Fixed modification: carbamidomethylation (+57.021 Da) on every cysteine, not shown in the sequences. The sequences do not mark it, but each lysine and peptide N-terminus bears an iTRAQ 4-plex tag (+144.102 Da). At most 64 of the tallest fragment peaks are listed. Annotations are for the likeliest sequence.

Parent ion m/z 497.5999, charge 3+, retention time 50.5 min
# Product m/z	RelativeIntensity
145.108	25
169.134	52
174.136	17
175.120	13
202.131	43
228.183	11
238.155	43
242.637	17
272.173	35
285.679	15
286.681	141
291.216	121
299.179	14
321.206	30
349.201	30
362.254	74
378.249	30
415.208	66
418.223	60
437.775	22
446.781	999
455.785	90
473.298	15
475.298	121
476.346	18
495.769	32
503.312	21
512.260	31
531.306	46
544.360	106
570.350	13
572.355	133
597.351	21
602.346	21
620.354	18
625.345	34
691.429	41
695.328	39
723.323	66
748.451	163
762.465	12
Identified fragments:
291.22,y1 +K
378.25,y2 +S
475.30,y3 +P
238.16,y3 2+
572.36,y4 +P
286.68,y4 2+
723.32,b5
415.21,b3-H3PO4
512.26,b4-H3PO4
625.35,b5-H3PO4
695.33,a5
145.11,cleaved tag
Leading candidate: SNS[Phospho]PLPVPPSK (highly likely)
Modifications: phosphorylation on S3; Elemental formula: C58[13C]6H108N15[15N]2O21P; Backbone bonds with an ion: 5 of 10; Taxon: Homo sapiens; Observed mass: 1489.778 Da

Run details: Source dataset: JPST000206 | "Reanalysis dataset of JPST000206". The sample under study is from Homo sapiens. IMAC phosphopeptide enrichment, iTRAQ labelling (metastatic 116/117, parent 114/115), SCX fractionation, reversed-phase LC-MS/MS on LTQ Orbitrap Velos with HCD or CID fragmentation. Peptides were produced with trypsin as the protease. The mass spectrometer was LTQ Orbitrap Velos.